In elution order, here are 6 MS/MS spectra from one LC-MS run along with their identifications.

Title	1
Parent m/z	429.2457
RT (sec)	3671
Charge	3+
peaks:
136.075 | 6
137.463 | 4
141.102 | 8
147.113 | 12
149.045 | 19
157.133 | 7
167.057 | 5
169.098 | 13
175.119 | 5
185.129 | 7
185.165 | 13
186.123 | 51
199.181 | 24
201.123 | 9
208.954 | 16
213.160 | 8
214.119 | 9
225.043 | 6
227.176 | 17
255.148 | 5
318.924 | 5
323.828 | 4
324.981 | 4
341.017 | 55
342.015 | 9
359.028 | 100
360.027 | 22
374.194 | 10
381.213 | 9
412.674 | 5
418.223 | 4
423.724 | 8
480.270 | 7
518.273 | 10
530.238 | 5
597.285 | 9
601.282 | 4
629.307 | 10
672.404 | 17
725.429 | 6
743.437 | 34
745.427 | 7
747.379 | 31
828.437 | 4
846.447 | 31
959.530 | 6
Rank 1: NVLLVTQHYAK
Confidence in the match: firm
Theoretical neutral mass: 1284.7190 Da
Share of listed intensity explained: 33%
Peak annotations:
mz,ion
147.11,y1
381.21,y3
518.27,y4
747.38,y6
374.19,y6(2+)
846.45,y7
423.72,y7(2+)
959.53,y8
480.27,y8(2+)
214.12,b2
201.12,y2-NH3
629.31,y5-NH3
828.44,y7-H2O
186.12,a2
530.24,internal-TQHY
136.08,Imm-Y

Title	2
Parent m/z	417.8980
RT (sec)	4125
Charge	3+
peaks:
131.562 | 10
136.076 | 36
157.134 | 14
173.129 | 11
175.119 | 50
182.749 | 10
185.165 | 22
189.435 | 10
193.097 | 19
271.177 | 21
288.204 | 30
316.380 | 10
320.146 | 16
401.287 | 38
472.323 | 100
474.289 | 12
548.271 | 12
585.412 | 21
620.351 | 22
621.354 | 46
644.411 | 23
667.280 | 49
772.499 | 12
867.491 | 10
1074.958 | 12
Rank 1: GATHNDALAILR
Confidence in the match: good
Theoretical neutral mass: 1250.6731 Da
Share of listed intensity explained: 50%
Peak annotations:
mz,ion
175.12,y1
288.20,y2
401.29,y3
472.32,y4
585.41,y5
667.28,b7
271.18,y2-NH3

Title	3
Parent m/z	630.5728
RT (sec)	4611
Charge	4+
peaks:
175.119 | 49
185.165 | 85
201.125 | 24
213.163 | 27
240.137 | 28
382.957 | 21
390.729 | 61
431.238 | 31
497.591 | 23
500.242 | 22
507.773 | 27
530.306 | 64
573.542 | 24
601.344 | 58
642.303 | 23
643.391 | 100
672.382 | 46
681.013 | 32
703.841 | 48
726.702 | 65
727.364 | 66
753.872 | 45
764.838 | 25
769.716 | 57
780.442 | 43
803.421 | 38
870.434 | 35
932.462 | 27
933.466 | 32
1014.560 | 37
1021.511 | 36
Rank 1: LVEHDQLRDGQDVYAHLVQQR
Confidence in the match: firm
Theoretical neutral mass: 2518.2677 Da
Share of listed intensity explained: 61%
Peak annotations:
mz,ion
175.12,y1
431.24,y3
530.31,y4
643.39,y5
780.44,y6
390.73,y6(2+)
1014.56,y8
507.77,y8(2+)
681.01,y17(3+)
726.70,y18(3+)
769.72,y19(3+)
213.16,b2
240.14,b4(2+)
703.84,b12(2+)
870.43,b15(2+)
185.17,a2

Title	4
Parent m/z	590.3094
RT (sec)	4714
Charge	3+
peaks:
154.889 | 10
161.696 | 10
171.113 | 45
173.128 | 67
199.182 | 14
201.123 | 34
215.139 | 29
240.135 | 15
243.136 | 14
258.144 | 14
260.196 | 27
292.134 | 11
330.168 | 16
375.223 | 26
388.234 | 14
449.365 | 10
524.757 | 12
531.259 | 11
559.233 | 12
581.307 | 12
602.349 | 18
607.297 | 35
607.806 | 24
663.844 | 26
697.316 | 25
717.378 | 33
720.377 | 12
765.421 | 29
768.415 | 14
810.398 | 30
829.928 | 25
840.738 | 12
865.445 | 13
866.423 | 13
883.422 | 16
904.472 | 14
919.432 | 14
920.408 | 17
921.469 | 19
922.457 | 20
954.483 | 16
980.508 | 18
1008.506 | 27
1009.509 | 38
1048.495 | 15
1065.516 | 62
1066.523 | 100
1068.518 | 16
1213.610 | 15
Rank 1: SLELISTAADHSNAAIR
Confidence in the match: good
Theoretical neutral mass: 1767.9115 Da
Share of listed intensity explained: 25%
Peak annotations:
mz,ion
768.42,y7
883.42,y8
954.48,y9
1213.61,y12
607.30,y12(2+)
663.84,y13(2+)
720.38,y14(2+)
201.12,b2
330.17,b3
865.45,y8-H2O
866.42,y8-NH3
173.13,a2

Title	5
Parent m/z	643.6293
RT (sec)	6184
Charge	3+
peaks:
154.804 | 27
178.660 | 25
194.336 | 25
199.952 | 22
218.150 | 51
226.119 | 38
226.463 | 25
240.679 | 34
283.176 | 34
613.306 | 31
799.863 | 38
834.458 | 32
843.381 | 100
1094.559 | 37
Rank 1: GSVSDEEMMELREAFAK
Confidence in the match: good
Theoretical neutral mass: 1927.8656 Da
Share of listed intensity explained: 57%
Peak annotations:
mz,ion
218.15,y2
1094.56,y9
613.31,y10(2+)
799.86,y13(2+)
843.38,y14(2+)
226.12,b3-H2O

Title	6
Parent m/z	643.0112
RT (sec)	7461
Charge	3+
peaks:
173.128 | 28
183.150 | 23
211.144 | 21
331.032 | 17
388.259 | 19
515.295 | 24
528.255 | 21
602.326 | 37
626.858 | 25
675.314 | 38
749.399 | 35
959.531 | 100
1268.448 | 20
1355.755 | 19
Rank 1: MDPALFPPVPLFSGVPSR
Confidence in the match: good
Theoretical neutral mass: 1926.0073 Da
Share of listed intensity explained: 76%
Peak annotations:
mz,ion
515.30,y5
602.33,y6
749.40,y7
959.53,y9
626.86,y12(2+)
528.26,b5
675.31,b6
183.15,internal-PL-CO
211.14,internal-PL

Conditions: Sample species: Mus musculus. The proteins had been digested by trypsin. Measured on Orbitrap Exploris 480 (HCD).